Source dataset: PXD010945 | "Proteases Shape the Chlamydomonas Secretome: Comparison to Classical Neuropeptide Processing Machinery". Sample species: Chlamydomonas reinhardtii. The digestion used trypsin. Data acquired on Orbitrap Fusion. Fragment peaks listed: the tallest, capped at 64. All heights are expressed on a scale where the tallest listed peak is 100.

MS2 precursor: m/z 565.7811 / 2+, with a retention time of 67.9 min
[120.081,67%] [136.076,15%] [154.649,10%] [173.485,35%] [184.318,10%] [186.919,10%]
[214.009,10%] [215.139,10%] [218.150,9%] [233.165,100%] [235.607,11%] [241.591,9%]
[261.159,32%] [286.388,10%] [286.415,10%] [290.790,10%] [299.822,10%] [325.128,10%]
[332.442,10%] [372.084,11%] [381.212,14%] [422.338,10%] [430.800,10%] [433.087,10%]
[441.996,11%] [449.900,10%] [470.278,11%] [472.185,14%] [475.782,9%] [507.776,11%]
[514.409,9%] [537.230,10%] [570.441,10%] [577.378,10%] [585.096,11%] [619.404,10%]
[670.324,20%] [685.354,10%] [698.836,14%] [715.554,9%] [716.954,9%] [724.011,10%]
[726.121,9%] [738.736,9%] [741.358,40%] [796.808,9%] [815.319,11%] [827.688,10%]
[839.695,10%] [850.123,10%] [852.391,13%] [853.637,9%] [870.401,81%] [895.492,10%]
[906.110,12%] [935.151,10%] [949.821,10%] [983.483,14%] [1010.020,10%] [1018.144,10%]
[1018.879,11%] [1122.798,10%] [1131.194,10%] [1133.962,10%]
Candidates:
- FLEASMAYAK (0.99)
Mods: none | Monoisotopic mass: 1129.5478 Da | Error: -0.1 ppm | Share of listed intensity explained: 42% | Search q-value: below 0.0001 | Species: Chlamydomonas reinhardtii
Matched peaks:
218.150 y2
381.212 y3
670.324 y6
741.358 y7
870.401 y8
983.483 y9
261.159 b2
852.391 y8-H2O
233.165 a2
120.081 immonium F
136.076 immonium Y